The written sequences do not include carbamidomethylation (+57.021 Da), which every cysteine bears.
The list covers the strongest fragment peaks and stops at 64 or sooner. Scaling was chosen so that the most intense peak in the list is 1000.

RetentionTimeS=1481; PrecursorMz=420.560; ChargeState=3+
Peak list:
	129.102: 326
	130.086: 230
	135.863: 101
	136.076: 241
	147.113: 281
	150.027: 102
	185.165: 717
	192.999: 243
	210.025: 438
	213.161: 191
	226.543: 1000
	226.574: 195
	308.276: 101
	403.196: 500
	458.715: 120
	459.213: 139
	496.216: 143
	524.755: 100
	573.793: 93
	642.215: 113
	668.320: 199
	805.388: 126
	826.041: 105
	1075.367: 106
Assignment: LVIEHGTEAYK
Match probability: 99%
Modifications: none
Molecular formula: C57H90N14O18
Calculated monoisotopic mass: 1258.6558 Da
Matched intensity: 54%
Backbone bonds with an ion: 5 of 10
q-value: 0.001
Protein match: Imidazolonepropionase (SAMN02745226_00719, A0A1M7SBW6)
Protein positions: 242-252
Observed mass: 1258.658 Da
Ions assigned: 185.165: a2, 403.196: y7^2+, 129.102: y1-H2O, 147.113: y1, 136.076: imm(Y), 130.086: y1-NH3, 668.320: y6, 213.161: b2, 459.213: y8-H2O^2+ isotope, 805.388: y7, 458.715: y8-H2O^2+, 573.793: y10^2+

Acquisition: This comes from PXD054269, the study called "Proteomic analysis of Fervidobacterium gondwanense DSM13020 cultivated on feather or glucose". The sample under study is from Fervidobacterium gondwanense DSM 13020. Conditions of this sample: strain: DSM 13020; genome: CP126501. The proteins underwent trypsin digestion. Measured on Orbitrap Exploris 480.